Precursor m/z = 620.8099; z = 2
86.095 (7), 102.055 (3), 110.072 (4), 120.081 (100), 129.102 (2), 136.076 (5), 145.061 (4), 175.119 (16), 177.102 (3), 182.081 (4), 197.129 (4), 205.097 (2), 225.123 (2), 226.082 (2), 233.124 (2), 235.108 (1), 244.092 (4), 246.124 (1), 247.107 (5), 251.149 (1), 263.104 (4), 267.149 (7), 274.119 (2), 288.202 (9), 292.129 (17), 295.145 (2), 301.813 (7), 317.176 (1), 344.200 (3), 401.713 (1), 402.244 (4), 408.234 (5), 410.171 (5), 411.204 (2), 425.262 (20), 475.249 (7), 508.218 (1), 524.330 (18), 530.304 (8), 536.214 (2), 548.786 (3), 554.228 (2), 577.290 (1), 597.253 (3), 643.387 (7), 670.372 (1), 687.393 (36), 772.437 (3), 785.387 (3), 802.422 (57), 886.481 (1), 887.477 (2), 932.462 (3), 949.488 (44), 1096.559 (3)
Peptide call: SGFFDYVHLR 99%
Mods: none | Mass error: +1.3 ppm | Share of listed intensity explained: 86% | Residues the ladder does not order: none
Identified fragments: imm L/I 86.095; imm H 110.072; imm F 120.081; imm Y 136.076; b2 145.061; y1 175.119; int(GF-CO) 177.102; int(GF) 205.097; int(FD-CO) 235.108; int(HL) 251.149; int(FD) 263.104; int(FF-CO) 267.149; b3-H2O 274.119; y2 288.202; b3 292.129; int(FF) 295.145; y5²⁺ 344.200; y6²⁺ 401.713; y3-NH3 408.234; int(FFD) 410.171; y3 425.262; y7²⁺ 475.249; y4 524.330; b5-H2O 536.214; y8²⁺ 548.786; b5 554.228; y9²⁺ 577.290; y5-NH3 670.372; y5 687.393; y6-NH3 785.387; y6 802.422; y7-NH3 932.462; y7 949.488; y8 1096.559

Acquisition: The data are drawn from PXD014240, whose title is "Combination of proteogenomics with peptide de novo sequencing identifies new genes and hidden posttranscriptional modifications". This one is from Sordaria macrospora. The protease used was trypsin.